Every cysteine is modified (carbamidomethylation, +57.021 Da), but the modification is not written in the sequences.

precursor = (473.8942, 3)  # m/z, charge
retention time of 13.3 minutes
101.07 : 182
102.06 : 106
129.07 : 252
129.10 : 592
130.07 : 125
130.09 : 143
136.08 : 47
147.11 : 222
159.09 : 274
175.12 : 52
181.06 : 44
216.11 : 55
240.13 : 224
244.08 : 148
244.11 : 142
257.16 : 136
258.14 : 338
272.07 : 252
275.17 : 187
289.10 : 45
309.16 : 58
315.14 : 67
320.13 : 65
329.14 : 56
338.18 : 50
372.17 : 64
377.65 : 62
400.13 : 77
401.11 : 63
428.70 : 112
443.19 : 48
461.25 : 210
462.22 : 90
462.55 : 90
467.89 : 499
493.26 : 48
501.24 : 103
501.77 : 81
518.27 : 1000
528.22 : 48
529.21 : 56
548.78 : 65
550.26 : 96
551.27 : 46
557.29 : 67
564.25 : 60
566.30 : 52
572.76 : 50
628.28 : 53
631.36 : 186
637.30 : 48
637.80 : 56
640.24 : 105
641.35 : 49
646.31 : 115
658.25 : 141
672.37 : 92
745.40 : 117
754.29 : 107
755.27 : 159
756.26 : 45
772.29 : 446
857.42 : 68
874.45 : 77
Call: QCEKENLGWQK
Estimated probability: 99%
Other contenders: none close
Formula: C60H94N18O20S
Theoretical neutral mass: 1418.6612 Da
Matched intensity: 74%
Cleavages seen: 10 of 10
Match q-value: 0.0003
Fragment matches:
101.07 : 182 a1
102.06 : 106 imm. E
129.07 : 252 ?
129.10 : 592 y1-H2O
130.07 : 125 ?
130.09 : 143 y1-NH3
136.08 : 47 ?
147.11 : 222 y1
159.09 : 274 imm. W
175.12 : 52 ?
181.06 : 44 ?
216.11 : 55 internal GW-CO
240.13 : 224 ?
244.08 : 148 ?
244.11 : 142 internal GW
257.16 : 136 y2-H2O
258.14 : 338 y2-NH3
272.07 : 252 b2-NH3
275.17 : 187 y2
289.10 : 45 b2
309.16 : 58 ?
315.14 : 67 internal WQ
320.13 : 65 ?
329.14 : 56 b5-H2O++
338.18 : 50 ?
372.17 : 64 ?
377.65 : 62 ?
400.13 : 77 b3-H2O
401.11 : 63 b3-NH3
428.70 : 112 ?
443.19 : 48 b7-NH3++
461.25 : 210 y3
462.22 : 90 ?
462.55 : 90 ?
467.89 : 499 precursor-H2O+++
493.26 : 48 y8-NH3++
501.24 : 103 y4-NH3
501.77 : 81 y8++
518.27 : 1000 y4
528.22 : 48 b4-H2O
529.21 : 56 b4-NH3
548.78 : 65 ?
550.26 : 96 ?
551.27 : 46 ?
557.29 : 67 y9-H2O++
564.25 : 60 b9-H2O++
566.30 : 52 y9++
572.76 : 50 ?
628.28 : 53 b10-H2O++
631.36 : 186 y5
637.30 : 48 b10++
637.80 : 56 y10-NH3++
640.24 : 105 ?
641.35 : 49 ?
646.31 : 115 y10++
658.25 : 141 b5-NH3
672.37 : 92 ?
745.40 : 117 y6
754.29 : 107 ?
755.27 : 159 ?
756.26 : 45 ?
772.29 : 446 b6-NH3
857.42 : 68 y7-NH3
874.45 : 77 y7

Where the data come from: Proteins were digested with trypsin. Spectra were acquired on Q Exactive.